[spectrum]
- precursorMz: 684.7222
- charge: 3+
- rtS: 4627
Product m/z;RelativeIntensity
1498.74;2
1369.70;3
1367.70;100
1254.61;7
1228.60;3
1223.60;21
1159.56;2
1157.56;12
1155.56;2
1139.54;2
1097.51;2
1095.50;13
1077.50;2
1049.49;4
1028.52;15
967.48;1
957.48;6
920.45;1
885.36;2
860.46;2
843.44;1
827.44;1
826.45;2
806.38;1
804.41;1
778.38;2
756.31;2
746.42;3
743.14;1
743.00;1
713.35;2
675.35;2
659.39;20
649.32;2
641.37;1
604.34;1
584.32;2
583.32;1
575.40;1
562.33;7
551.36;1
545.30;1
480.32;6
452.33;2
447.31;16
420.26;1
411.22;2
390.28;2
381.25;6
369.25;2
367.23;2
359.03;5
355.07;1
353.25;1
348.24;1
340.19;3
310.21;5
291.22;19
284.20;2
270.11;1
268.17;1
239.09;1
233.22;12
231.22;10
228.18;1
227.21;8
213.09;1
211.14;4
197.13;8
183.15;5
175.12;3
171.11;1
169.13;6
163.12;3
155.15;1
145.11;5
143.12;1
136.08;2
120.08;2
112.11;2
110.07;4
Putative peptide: LGIPVIAVVDTNNSPDGVK[iTRAQ4plex] (secure)
Modified residues: an iTRAQ 4-plex tag on K19
Explained intensity: 26%
Order not fixed by the main ion series: L1-G2, I6-N12
Peak identities:
143.12 a2
145.11 intact tag
171.11 b2
268.17 int. GIP
270.11 int. PDG
284.20 b3
291.22 y1
310.21 int. IPV
353.25 a4
367.23 int. GIPV
381.25 b4
390.28 y2
447.31 y3
452.33 a5
480.32 b5
545.30 y4-NH3
562.33 y4
641.37 y5-H2O
659.39 y5
746.42 y6
843.44 y7-NH3
860.46 y7
957.48 y8-NH3

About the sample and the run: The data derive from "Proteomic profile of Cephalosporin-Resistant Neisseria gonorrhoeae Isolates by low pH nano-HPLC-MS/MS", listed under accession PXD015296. Sample species: Neisseria gonorrhoeae. Cells grown 20 h on GC agar, lysed in urea/SDS with sonication, reduced, alkylated, acetone-precipitated, trypsin-digested, iTRAQ 4plex labelled and pooled; high-pH RP fractionation into 12 fractions; nano-LC C18 on Q Exactive. Sample conditions: material: cells; medium: GC agar; time: 20 h growth; extract: whole-cell lysate, tryptic peptides; itraq channels: reference strain ATCC 49226 (114) and three cephalosporin-resistant clinical isolates (115, 116, 117). Digestion of the proteins employed trypsin. Acquisition was done on Q Exactive.